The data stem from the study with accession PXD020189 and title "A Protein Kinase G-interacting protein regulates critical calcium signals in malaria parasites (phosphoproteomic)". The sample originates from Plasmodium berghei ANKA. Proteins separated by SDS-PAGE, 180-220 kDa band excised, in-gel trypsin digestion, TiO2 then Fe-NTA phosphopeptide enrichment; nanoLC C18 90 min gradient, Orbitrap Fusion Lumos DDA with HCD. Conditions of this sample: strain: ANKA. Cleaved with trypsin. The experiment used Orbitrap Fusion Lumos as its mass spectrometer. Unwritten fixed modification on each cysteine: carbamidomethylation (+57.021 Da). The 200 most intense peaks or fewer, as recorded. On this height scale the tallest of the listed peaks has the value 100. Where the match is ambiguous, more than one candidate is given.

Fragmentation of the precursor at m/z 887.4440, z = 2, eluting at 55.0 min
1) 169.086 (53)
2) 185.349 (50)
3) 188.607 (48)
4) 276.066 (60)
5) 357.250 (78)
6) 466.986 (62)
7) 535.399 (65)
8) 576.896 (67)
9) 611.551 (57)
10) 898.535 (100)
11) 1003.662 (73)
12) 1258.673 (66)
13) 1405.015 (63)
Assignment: CDTSNANINTIVNPIK
ID confidence: possible
Observed mass: 1772.873 Da
Identified fragments: 357.250 = y3 | 898.535 = y8 | 276.066 = b2